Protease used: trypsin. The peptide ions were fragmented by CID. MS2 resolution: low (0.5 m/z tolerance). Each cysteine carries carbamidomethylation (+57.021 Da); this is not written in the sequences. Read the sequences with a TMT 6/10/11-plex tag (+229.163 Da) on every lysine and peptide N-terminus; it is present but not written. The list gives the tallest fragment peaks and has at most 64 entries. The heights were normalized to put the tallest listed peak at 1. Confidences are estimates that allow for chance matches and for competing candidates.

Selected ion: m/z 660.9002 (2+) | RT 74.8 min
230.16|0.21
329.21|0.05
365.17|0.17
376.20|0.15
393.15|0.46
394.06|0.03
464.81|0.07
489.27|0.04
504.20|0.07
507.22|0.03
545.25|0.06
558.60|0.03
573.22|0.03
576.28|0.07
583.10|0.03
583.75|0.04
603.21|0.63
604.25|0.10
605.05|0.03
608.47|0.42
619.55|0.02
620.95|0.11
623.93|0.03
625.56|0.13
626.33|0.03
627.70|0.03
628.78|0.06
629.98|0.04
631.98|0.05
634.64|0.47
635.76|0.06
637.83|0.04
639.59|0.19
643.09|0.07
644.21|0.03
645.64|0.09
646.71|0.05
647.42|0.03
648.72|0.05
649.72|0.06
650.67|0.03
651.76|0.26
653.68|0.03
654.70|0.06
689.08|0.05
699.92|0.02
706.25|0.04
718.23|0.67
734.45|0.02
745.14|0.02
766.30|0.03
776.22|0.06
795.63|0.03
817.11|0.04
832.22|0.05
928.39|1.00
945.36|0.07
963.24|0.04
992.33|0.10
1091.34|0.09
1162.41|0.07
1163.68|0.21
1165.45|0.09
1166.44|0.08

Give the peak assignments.
365.17 a1, 376.20 y1, 393.15 b1, 394.06 b1 M+1, 504.20 y2, 603.21 y3 or b3, 651.76 prec-H2O++, 718.23 y4 or b4, 928.39 y6, 945.36 b6

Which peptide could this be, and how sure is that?
YPLDVQK (high, 85%) / something unlisted (very low, 15%)

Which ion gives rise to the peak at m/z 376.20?
The annotation at m/z 376.20 is y1, which stands for the last residue (K), charge 1+.

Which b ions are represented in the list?
b1 and b6.

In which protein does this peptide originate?
Probable RNA polymerase II nuclear localization protein SLC7A6OS (Slc7a6os, Q7TPE5), residues 287 to 293.